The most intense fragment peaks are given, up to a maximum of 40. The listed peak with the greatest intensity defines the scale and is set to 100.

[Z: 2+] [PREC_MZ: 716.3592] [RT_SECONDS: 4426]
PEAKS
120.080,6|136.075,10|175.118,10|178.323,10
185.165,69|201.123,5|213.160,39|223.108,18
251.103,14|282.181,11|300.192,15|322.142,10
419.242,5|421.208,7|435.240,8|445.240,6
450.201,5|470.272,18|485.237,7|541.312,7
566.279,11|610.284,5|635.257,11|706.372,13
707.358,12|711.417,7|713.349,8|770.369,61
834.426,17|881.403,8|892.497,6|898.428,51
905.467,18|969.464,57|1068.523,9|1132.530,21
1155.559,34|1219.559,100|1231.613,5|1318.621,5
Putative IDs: {"IVSYAQGFMLM(+15.99)R": "60%", "IVSYAQGFM(+15.99)LMR": "40%"}
The site of the modification is ambiguous.
Observed mass: 1430.704 Da
Peak identities for the first candidate:
y10: 1219.559
a2: 185.165
y6: 770.369
y8: 969.464
y7: 898.428
b2: 213.160
y10-CH4SO: 1155.559
y9: 1132.530
y8-CH4SO: 905.467
int(SY-CO): 223.108
y7-CH4SO: 834.426
b3: 300.192
int(SY): 251.103
y6-CH4SO: 706.372
precursor-H2O(2+): 707.358
b3-H2O: 282.181
y4: 566.279
immonium Y: 136.075
y1: 175.118
int(SYA): 322.142
y9-CH4SO: 1068.523
y3: 435.240
y5: 713.349
y7-NH3: 881.403
int(VSYA): 421.208
y8(2+): 485.237
immonium F: 120.080
b4-H2O: 445.240
y10(2+): 610.284
int(SYAQ): 450.201
y11: 1318.621
Probable second peptide in the scan: SIMEM(+15.99)LGLAPPTR (2+, m/z 716.37): b2 201.123, y4 470.272, y5 541.312, y7 711.417, y11 1231.613

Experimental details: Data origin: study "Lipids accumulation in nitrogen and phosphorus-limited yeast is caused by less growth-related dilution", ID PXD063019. Organisms in this study: Yarrowia lipolytica and Rhodotorula toruloides. The sample: strain: IFO0880; material: cells; method: label-free data-dependent acquisition, Orbitrap Fusion Lumos. Cleavage enzyme: trypsin. Frag. method: HCD.